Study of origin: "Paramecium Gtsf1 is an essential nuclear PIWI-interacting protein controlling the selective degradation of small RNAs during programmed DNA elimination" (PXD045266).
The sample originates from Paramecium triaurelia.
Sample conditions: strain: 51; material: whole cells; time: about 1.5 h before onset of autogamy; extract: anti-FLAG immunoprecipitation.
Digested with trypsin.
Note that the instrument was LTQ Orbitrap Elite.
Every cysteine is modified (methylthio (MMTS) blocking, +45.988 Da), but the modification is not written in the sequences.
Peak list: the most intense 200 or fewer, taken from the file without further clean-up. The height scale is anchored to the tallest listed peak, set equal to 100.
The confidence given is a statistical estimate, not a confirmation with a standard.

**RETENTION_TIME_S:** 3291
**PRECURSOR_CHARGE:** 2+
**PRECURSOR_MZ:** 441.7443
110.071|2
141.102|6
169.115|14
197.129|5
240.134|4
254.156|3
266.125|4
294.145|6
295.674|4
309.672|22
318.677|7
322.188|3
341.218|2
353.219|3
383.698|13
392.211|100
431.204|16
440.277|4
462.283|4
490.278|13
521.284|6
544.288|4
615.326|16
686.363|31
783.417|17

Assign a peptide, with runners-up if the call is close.
* VPAAIHQF (99%)

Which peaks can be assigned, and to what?
110.071: immonium H; 197.129: b2+; 240.134: PAA internal; 266.125: HQ internal; 294.145: y2+; 322.188: AIH internal; 353.219: PAAI internal; 383.698: y7-NH3++; 392.211: y7++; 431.204: y3+; 490.278: PAAIH internal; 544.288: y4+; 615.326: y5+; 686.363: y6+; 783.417: y7+

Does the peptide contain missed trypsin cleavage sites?
Zero.

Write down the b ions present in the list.
b2.

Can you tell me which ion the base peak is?
The ion observed at m/z 392.211 is y7++. It represents the last 7 residues (PAAIHQF), charge 2+.

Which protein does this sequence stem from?
EF-hand domain-containing protein (POCTA_138.1.T0270208, A0A8S1TP28, Paramecium octaurelia), residues 70 to 77 (other genes whose proteins hold it: 16).